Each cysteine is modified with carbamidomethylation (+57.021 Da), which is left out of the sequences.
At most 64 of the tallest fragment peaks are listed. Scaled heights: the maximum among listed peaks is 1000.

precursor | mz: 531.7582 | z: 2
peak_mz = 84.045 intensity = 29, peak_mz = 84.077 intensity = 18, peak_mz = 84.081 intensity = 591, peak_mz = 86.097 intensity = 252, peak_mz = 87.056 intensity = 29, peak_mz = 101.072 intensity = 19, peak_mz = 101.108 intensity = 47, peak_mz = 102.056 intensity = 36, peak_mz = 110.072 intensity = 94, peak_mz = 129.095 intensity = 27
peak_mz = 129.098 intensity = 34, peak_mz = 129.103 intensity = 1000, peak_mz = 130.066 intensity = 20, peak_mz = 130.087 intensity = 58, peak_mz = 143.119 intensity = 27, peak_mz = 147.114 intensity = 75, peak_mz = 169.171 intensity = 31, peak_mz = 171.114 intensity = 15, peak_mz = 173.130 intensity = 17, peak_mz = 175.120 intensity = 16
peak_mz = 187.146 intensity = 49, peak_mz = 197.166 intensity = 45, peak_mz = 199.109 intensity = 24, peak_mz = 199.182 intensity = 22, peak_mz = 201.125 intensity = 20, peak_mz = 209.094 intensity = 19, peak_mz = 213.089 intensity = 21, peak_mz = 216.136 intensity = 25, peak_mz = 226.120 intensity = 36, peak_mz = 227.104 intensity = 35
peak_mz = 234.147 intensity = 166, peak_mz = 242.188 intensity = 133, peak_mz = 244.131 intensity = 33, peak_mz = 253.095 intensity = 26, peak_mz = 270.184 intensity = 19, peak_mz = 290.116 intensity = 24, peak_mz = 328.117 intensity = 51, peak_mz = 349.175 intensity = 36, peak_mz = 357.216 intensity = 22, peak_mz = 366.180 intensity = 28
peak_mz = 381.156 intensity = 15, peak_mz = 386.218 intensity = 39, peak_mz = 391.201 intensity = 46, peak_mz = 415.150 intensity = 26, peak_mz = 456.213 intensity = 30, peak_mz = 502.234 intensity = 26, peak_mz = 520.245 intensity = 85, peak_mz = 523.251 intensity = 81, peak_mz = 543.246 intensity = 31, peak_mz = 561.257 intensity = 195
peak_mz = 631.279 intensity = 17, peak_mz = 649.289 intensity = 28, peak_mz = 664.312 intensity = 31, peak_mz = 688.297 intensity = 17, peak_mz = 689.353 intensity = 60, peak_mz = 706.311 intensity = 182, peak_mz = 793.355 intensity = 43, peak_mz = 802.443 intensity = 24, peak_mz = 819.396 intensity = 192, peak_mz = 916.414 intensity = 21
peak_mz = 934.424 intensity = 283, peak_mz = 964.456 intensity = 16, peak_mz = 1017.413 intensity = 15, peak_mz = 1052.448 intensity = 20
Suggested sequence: unassigned
Precursor neutral mass: 1061.502 Da

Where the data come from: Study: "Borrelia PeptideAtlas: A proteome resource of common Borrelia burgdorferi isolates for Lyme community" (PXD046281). This sample is of Borreliella burgdorferi origin. The sample: run type: fraction series; strain: B31-5A4; extract: total proteome, high pH reversed-phase fractionation; fraction: fraction 8.